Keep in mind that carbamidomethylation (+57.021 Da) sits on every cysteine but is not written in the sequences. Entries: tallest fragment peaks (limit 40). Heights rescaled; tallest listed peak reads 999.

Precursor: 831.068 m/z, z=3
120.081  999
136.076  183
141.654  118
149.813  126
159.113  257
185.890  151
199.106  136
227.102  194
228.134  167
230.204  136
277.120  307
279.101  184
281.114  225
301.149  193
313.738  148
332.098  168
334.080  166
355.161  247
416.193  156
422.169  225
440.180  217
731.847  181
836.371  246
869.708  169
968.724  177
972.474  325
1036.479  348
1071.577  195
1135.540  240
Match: SVNLDSWTPEQVVSLQQM[Oxidation]GNSR (low, 60%)
Interpreted peaks:
y7 836.371
y9 1036.479
y10 1135.540
b3 301.149
y4-NH3 416.193
a2 159.113
internal-PEQ 355.161

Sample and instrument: Organisms in this study: Spodoptera frugiperda and Trichoplusia ni. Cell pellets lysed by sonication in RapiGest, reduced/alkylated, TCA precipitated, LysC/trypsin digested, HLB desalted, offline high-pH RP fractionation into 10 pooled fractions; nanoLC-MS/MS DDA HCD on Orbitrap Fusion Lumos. Sample details: strain: High Five; material: cells; extract: tryptic peptides, high pH reversed-phase prefractionated; method: MaxQuant Andromeda peak list, HCD FTMS. The digesting enzyme was trypsin. Note that fragments of known charge are reported as if singly charged.